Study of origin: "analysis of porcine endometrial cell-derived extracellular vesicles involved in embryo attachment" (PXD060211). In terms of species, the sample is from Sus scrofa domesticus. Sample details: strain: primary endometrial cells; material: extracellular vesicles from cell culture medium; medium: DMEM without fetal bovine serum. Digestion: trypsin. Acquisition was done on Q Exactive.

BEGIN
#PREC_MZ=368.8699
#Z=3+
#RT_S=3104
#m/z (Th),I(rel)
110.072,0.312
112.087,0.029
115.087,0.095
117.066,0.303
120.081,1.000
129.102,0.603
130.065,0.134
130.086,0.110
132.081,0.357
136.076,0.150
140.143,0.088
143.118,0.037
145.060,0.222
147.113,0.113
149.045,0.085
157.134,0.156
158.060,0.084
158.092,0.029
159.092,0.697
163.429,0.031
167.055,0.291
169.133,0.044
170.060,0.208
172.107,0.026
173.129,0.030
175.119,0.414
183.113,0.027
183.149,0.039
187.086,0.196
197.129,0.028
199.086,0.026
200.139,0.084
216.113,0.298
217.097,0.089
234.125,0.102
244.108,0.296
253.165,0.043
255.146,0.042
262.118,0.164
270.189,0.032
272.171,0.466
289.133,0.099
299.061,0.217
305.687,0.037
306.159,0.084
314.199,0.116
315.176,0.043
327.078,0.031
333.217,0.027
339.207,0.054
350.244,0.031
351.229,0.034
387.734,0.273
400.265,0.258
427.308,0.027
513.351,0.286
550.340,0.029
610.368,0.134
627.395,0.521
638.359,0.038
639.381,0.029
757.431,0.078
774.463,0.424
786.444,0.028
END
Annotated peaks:
175.12,y1 +R
272.17,y2 +P
400.27,y3 +K
513.35,y4 +L
627.40,y5 +N
314.20,y5++
774.46,y6 +F
387.73,y6++
145.06,b2 +SG
158.09,y1-NH3
255.15,y2-NH3
610.37,y5-NH3
305.69,y5-NH3++
757.43,y6-NH3
117.07,a2
216.11,int(GW-CO)
234.13,int(FN-CO)
244.11,int(GW)
262.12,int(FN)
112.09,immonium R-NH3
120.08,immonium F
159.09,immonium W
Ranked matches:
1. SGWFNLKPR (secure)
Modified residues: none
Molecular formula: C52H77N15O12
Error: +0.2 ppm
Bonds covered: 7 of 8
Order taken from the database: S1-G2